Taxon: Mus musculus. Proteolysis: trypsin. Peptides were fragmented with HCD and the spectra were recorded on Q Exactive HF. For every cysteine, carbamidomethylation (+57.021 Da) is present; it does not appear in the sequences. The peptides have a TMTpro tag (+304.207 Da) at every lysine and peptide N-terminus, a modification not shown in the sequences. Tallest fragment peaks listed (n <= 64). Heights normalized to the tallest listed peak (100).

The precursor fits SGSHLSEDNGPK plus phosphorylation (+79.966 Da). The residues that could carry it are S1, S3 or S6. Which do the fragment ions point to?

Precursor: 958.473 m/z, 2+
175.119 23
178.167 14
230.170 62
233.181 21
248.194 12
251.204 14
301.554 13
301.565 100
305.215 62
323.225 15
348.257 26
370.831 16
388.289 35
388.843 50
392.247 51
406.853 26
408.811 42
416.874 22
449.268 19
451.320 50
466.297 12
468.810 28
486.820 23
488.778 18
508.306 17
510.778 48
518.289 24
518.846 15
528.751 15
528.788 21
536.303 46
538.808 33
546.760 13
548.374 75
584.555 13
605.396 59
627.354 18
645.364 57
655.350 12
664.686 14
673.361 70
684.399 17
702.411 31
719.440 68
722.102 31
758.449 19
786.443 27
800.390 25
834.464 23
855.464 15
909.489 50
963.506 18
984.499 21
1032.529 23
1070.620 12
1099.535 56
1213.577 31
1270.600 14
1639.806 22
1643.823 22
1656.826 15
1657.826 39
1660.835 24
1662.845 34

Site assignment: S6 (SGSHLS(ph)EDNGPK). Fits S6, not S3: b3 at 536.303, b4 at 673.361 and b5 at 786.443. Checked against b1 at 392.247, b3 at 536.303 and b4 at 673.361: S6 fits, no fit for S1.

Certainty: 0.99
Peak assignments: 305.22 (intact tag) | 392.25 (b1) | 449.27 (b2) | 451.32 (y1) | 508.31 (a3) | 518.29 (b3-H2O) | 536.30 (b3) | 548.37 (y2) | 605.40 (y3) | 645.36 (a4) | 655.35 (b4-H2O) | 673.36 (b4) | 702.41 (y4-NH3) | 719.44 (y4) | 758.45 (a5) | 786.44 (b5) | 834.46 (y5) | 855.46 (b6-H3PO4) | 909.49 (precursor-H3PO4^2+) | 963.51 (y6) | 984.50 (b7-H3PO4) | 1032.53 (y7-H3PO4) | 1099.54 (b8-H3PO4) | 1213.58 (b9-H3PO4) | 1270.60 (b10-H3PO4)